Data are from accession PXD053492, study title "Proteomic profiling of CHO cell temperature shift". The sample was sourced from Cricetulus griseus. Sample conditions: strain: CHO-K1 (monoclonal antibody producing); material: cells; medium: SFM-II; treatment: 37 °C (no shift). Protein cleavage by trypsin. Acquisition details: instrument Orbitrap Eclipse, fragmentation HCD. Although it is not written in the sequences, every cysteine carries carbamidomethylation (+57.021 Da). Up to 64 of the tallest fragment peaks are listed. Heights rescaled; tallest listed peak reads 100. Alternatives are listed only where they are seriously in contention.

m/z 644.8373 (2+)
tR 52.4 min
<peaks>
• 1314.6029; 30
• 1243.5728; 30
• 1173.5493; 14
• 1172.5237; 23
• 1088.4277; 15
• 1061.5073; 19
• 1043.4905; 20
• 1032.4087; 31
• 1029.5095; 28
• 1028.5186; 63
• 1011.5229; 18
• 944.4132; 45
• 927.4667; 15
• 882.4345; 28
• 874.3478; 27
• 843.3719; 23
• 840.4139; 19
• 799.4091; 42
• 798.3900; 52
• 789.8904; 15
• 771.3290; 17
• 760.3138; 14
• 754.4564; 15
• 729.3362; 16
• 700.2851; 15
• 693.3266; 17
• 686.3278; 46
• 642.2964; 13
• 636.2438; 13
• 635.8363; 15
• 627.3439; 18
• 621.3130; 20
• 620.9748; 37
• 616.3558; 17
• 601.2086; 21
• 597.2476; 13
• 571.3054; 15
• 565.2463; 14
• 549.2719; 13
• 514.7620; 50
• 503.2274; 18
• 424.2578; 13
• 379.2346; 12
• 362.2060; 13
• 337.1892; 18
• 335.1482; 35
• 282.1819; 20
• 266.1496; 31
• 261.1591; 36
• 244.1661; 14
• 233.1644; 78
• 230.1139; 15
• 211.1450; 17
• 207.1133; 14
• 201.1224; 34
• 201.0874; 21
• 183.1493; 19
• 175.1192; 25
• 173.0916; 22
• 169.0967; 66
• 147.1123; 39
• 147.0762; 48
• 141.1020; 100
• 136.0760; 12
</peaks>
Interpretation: FLTQIHEAAMK
P(correct): 0.99
PTMs: none
Molecular formula: C58H93N15O16S
Matched intensity: 26%
Bonds covered: 8 of 10
Annotated peaks: y(1) (147.1123), a(2) (233.1644), b(2) (261.1591), b(3) (362.2060), y(9)^2 (514.7620), y(5) (549.2719), y(10)^2 (571.3054), prec-H2O^2 (635.8363), y(6) (686.3278), y(7) (799.4091), y(8) (927.4667), b(9) (1011.5229), y(9) (1028.5186)
Likely co-fragmented peptide: APPAPLAAAEVTNSGHSGER, charge 3, m/z 644.66; its peaks: b(2) (169.0967), y(1) (175.1192), b(3) (266.1496), y(6) (642.2964), y(8) (843.3719), y(9) (944.4132), y(10) (1043.4905), y(11) (1172.5237), y(13) (1314.6029)